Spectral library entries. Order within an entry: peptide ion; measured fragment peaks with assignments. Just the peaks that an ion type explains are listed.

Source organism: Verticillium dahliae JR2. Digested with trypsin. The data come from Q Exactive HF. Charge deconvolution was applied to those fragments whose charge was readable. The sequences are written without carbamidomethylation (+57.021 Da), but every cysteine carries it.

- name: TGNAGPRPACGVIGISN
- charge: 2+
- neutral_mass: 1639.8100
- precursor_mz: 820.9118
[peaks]
133.061 [24] = y1 / 143.118 [13] = int IG-CO / 159.077 [2] = b2 / 171.113 [15] = int IG / 173.129 [3] = int IS-CO /
201.123 [9] = int IS / 202.082 [8] = y2-H2O / 203.066 [34] = y2-NH3 / 220.093 [100] = y2 / 258.145 [24] = int GIS /
273.119 [10] = b3 / 317.126 [4] = int CGV / 333.177 [4] = y3 / 344.155 [7] = b4 / 371.229 [8] = int IGIS /
372.187 [9] = y4-H2O / 390.198 [11] = y4 / 503.283 [15] = y5 / 511.730 [3] = b11-NH3++ / 520.240 [13] = b11++ /
582.286 [2] = int PRPAC / 626.320 [4] = b13++ / 645.822 [4] = b14-H2O++ / 646.316 [8] = b14-NH3++ / 654.332 [12] = b7 /
711.368 [3] = b15++ / 1039.479 [20] = b11 / 1110.548 [56] = a12 / 1138.543 [76] = b12 / 1223.637 [42] = a13 /
1251.624 [63] = b13 / 1280.640 [4] = y13-NH3 / 1308.648 [70] = b14 / 1393.737 [23] = a15 / 1421.719 [26] = b15
END
Posterior probability: 99%

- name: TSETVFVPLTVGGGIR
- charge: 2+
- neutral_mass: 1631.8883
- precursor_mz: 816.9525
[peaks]
120.081 [4] = F immonium / 161.092 [1] = a2 / 171.077 [3] = b2-H2O / 173.129 [2] = int TV-CO / 175.119 [4] = y1 /
189.087 [5] = b2 / 199.072 [1] = int SE-H2O / 201.124 [5] = int TV / 213.087 [4] = int ET-H2O / 217.082 [2] = int SE /
219.149 [2] = int VF-CO / 231.097 [3] = int ET / 247.144 [3] = int VF / 300.119 [12] = b3-H2O / 318.129 [4] = b3 /
330.180 [2] = int TVF-H2O / 348.194 [4] = int TVF / 401.167 [15] = b4-H2O / 419.178 [7] = b4 / 459.274 [3] = y5 /
490.254 [2] = a5 / 500.236 [10] = b5-H2O / 518.248 [4] = b5 / 558.330 [2] = y6 / 647.303 [6] = b6-H2O /
659.386 [2] = y7 / 665.312 [3] = b6 / 746.375 [2] = b7-H2O / 772.465 [1] = y8 / 852.496 [3] = y9-NH3 /
869.522 [100] = y9 / 968.591 [22] = y10 / 1115.659 [56] = y11 / 1214.723 [8] = y12 / 1315.785 [5] = y13
END
Posterior probability: 99%

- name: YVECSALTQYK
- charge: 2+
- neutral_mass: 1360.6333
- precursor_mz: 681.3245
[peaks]
102.055 [2] = E immonium / 129.102 [8] = y1-H2O / 130.087 [5] = y1-NH3 / 133.044 [3] = C(cam) immonium / 136.076 [69] = Y immonium /
147.113 [8] = y1 / 201.123 [4] = int VE-CO / 212.103 [8] = int TQ-H2O / 229.117 [4] = int VE / 230.114 [4] = int TQ /
235.144 [100] = a2 / 263.139 [32] = b2 / 272.070 [4] = int EC-H2O / 290.080 [4] = int EC / 310.177 [13] = y2 /
319.106 [3] = int CSA / 343.197 [3] = int LTQ / 392.181 [8] = b3 / 420.223 [4] = y3-H2O / 421.208 [6] = y3-NH3 /
432.194 [2] = int CSAL / 438.235 [9] = y3 / 539.283 [25] = y4 / 652.368 [15] = y5 / 723.405 [11] = y6 /
810.437 [23] = y7 / 970.466 [25] = y8 / 1081.497 [11] = y9-H2O / 1099.509 [42] = y9 / 1198.577 [5] = y10
END
Posterior probability: 99%